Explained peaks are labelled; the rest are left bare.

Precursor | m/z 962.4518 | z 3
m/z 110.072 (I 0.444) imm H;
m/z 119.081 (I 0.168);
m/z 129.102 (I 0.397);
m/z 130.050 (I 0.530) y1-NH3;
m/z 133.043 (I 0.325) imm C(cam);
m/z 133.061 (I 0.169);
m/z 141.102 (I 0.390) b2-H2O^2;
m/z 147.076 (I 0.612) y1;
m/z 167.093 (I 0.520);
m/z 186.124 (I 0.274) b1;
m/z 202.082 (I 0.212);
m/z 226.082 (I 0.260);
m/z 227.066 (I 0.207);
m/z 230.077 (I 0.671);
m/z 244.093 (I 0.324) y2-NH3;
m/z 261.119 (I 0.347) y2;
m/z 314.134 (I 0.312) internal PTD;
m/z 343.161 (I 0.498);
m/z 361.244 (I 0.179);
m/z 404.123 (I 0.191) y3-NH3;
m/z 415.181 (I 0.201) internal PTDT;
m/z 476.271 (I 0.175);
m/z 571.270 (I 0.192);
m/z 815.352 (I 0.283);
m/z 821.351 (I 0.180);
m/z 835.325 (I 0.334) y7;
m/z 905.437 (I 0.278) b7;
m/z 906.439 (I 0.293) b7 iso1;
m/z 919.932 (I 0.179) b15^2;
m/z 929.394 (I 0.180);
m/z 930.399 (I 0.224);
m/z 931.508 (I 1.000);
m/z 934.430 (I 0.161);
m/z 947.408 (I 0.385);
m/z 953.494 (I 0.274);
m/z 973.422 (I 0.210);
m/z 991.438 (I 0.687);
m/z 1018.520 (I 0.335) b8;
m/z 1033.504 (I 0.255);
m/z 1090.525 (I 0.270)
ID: [Carbamidomethyl]-KLAEEYNIPNENTQHLVPTDTC[Carbamidomethyl]NQ, long shot
Precursor neutral mass: 2884.334 Da

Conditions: This sample is of Rattus norvegicus origin. Experimental condition: method: nanoLC-MS/MS, data-dependent acquisition, label-free. The protease here was trypsin.